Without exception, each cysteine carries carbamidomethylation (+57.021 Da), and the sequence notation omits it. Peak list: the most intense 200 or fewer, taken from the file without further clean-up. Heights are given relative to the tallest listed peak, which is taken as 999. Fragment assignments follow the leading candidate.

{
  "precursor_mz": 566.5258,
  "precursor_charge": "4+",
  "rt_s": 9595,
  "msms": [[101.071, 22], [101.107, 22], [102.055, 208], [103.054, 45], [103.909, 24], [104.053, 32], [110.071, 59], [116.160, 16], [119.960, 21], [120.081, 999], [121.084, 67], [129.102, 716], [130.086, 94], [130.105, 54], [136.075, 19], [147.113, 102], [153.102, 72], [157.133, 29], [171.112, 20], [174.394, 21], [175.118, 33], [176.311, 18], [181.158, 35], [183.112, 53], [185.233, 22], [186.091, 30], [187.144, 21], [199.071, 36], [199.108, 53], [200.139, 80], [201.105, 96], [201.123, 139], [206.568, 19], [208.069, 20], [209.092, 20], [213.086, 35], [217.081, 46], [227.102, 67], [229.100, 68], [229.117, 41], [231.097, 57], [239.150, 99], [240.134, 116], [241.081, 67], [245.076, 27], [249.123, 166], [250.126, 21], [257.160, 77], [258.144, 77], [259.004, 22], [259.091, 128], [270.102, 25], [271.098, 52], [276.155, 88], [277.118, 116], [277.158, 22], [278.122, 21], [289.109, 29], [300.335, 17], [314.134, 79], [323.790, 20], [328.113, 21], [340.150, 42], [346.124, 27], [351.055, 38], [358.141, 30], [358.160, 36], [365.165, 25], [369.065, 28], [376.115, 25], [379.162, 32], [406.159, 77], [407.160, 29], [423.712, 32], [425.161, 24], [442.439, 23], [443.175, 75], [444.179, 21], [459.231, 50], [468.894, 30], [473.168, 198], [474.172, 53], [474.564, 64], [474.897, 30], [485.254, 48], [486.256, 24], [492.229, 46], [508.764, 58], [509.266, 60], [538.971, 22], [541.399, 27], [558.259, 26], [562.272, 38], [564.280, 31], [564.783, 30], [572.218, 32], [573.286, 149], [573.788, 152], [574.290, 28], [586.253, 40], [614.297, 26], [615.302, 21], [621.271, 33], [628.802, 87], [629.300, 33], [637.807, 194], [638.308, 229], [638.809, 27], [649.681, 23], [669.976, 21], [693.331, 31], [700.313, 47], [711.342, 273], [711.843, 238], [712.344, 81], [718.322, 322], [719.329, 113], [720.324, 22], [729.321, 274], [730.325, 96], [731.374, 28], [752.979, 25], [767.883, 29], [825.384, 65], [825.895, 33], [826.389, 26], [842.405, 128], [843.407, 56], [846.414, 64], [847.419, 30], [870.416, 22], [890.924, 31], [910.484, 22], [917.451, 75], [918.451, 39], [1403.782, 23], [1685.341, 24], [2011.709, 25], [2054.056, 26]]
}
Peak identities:
  101.071 immonium Q
  101.107 a1+
  102.055 immonium E
  104.053 immonium M
  120.081 b2-H2O++
  129.102 y1-H2O+
  130.086 y1-NH3+
  130.105 y1-H2O+ M+1
  147.113 y1+
  171.112 internal VA
  199.071 internal ES-H2O
  199.108 internal PE-CO
  200.139 internal AK
  201.105 internal PM-CO
  201.123 internal DI-CO
  209.092 internal PE-H2O
  217.081 internal ES
  227.102 internal PE
  229.100 internal PM
  229.117 internal DI
  231.097 internal EE-CO
  239.150 b2-H2O+
  240.134 b2-NH3+
  241.081 internal EE-H2O
  245.076 internal ED
  249.123 internal FE-CO
  250.126 internal FE-CO M+1
  257.160 b2+
  258.144 y2-H2O+
  259.091 internal EE
  276.155 y2+
  277.118 internal FE
  277.158 y2+ M+1
  278.122 internal FE M+1
  314.134 internal PES
  328.113 internal ESE-H2O
  340.150 internal EDI-H2O
  346.124 internal ESE
  358.141 internal PME
  358.160 internal EDI
  365.165 b6++
  376.115 internal MED
  406.159 internal FEE
  407.160 internal FEE M+1
  423.712 y7++
  443.175 internal PESE
  444.179 internal PESE M+1
  459.231 y8++
  473.168 internal PMED
  474.172 internal PMED M+1
  474.564 y12+++
  474.897 y12+++ M+1
  485.254 b4+
  486.256 b4+ M+1
  492.229 y4+
  508.764 y9++
  509.266 y9++ M+1
  562.272 prec-NH3++++
  564.280 y10-H2O++
  564.783 y10-H2O++ M+1
  572.218 internal PESEE
  573.286 y10++
  573.788 y10++ M+1
  574.290 y10++ M+2
  586.253 internal PMEDI
  614.297 b5+
  615.302 b5+ M+1
  621.271 y5+
  628.802 y11-H2O++
  629.300 y11-H2O++ M+1
  637.807 y11++
  638.308 y11++ M+1
  638.809 y11++ M+2
  700.313 y6-H2O+
  711.342 y12++
  711.843 y12++ M+1
  712.344 y12++ M+2
  718.322 y6+
  719.329 y6+ M+1
  729.321 b6+
  730.325 b6+ M+1
  767.883 y13++
  842.405 b7+
  843.407 b7+ M+1
  846.414 y7+
  847.419 y7+ M+1
  917.451 y8+
  918.451 y8+ M+1
Potential peptides:
  KQPMEDIFEEVAKPESEEK, 99%
PTMs: none | Precursor mass error: +0.7 ppm | Matched intensity: 84% | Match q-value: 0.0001 | Observed mass: 2262.074 Da | Residues whose order the peaks leave open: K1-Q2, P3-M4, S16-E17

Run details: The analysed material came from Brugia malayi. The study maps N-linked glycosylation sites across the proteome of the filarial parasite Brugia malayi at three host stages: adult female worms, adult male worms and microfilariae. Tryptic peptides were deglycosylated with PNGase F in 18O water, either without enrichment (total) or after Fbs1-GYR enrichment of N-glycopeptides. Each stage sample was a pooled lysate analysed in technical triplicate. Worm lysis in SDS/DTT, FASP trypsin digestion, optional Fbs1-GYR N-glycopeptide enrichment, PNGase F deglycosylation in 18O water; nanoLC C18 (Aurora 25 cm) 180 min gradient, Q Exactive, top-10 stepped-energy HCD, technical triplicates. Experimental condition: material: whole worms; time: adult male; treatment: PNGase F deglycosylation in 18O water; extract: total tryptic peptides (no enrichment). Enzymatic digestion was performed using trypsin. Run on Q Exactive.